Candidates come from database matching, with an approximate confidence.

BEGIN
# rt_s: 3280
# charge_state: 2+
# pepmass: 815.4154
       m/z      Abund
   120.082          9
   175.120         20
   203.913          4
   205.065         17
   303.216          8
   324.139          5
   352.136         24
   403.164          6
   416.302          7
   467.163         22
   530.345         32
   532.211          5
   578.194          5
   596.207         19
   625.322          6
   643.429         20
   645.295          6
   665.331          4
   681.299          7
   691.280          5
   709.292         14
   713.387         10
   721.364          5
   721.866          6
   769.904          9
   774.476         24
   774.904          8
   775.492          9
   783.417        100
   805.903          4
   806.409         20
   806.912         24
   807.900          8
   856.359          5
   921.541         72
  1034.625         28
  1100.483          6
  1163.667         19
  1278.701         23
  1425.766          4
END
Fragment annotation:
  175.120 y1 +R
  303.216 y2 +K
  416.302 y3 +L
  530.345 y4 +N
  643.429 y5 +I
  774.476 y6 +M
  921.541 y7 +F
  1034.625 y8 +I
  1163.667 y9 +E
  1278.701 y10 +D
  1425.766 y11 +F
  713.387 y11++
  205.065 b2 +M(+15.99)G
  352.136 b3 +F
  467.163 b4 +D
  596.207 b5 +E
  709.292 b6 +I
  856.359 b7 +F
  1100.483 b9 +MI
  403.164 b4-CH4SO
  532.211 b5-CH4SO
  578.194 b5-H2O
  645.295 b6-CH4SO
  691.280 b6-H2O
  324.139 a3
  681.299 a6
  783.417 parent-CH4SO++
  806.409 parent-H2O++
  120.082 F immonium
  806.912 parent-H2O++ 13C
Matches: {"M(+15.99)GFDEIFMINLKR": "confident, 99%"}
Modified residues: oxidation on M1 | Chemical formula: C73H116N18O20S2 | Mass error: +6.6 ppm | Bond coverage: 11 of 12 | From protein: Procollagen galactosyltransferase 2 (COLGALT2, Q8IYK4) | Position in protein: 339-351 | Species: Homo sapiens | Observed mass: 1628.816 Da | Stretches of unproven order: M1-G2

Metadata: Source species: Homo sapiens. The protease here was trypsin. Frag. method: HCD.